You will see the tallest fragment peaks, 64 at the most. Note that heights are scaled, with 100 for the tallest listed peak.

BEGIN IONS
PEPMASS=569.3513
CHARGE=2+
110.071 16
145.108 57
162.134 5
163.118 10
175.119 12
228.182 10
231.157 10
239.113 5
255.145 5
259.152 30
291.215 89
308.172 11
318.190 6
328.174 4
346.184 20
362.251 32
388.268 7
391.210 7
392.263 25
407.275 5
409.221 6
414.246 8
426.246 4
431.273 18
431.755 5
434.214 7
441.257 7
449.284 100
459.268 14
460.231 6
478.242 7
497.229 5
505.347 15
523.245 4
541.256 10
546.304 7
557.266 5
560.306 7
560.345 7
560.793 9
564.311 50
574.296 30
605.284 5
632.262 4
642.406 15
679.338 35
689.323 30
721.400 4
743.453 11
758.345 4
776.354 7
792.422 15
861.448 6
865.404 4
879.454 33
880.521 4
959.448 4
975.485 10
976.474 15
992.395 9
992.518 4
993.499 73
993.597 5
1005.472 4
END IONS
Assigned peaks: 291.215: y1 +K(itraq4) | 392.263: y2 +T | 505.347: y3 +L | 642.406: y4 +H | 743.453: y5 +T | 880.521: y6 +H | 431.755: y6-H2O^2 | 560.345: parent-H2O^2 | 110.071: imm. H | 145.108: tag ion
Peptide: (itraq4)-IHTHLTK(itraq4)
Probability correct: 0.99
Mods: an iTRAQ 4-plex tag on the N-terminus and an iTRAQ 4-plex tag on K7; Calculated monoisotopic mass: 1136.6910 Da; Mass error: -2.6 ppm; Intensity explained: 24%; Bonds covered: 6 of 6; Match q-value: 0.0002; Source protein: Tektin-3 (Tekt3, Q6X6Z7); Organism: Mus musculus; Measured neutral mass: 1136.688 Da; Residues the ladder does not order: none

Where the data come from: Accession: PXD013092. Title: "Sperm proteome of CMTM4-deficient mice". The specimen is from Mus musculus. The sample: material: sperm; itraq mix: Cmtm4 knockout and wild type. Digestion protease: trypsin. Recorded on Q Exactive.